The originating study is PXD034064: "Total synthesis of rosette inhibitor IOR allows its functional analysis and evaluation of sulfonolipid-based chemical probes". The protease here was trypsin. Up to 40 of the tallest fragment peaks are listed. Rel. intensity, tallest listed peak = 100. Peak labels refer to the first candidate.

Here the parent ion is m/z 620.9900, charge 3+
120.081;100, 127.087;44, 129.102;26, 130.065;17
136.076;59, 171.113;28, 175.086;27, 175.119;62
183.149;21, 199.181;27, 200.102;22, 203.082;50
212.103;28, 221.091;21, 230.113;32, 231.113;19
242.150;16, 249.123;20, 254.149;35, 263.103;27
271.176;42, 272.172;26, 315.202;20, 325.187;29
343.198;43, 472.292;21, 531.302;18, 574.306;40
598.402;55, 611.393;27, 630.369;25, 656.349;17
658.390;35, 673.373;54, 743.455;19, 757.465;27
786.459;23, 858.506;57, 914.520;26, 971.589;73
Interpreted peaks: imm. F at 120.081, y1 at 175.119, b2 at 263.103, int. TQL-H2O at 325.187, int. TQL at 343.198, y4 at 574.306, y5-NH3 at 656.349, y5 at 673.373, y6 at 786.459, y7 at 914.520
Putative peptide: FDEAATQLAQIVNK[+43.0058]NR
Match probability: 40%
Measured neutral mass: 1859.948 Da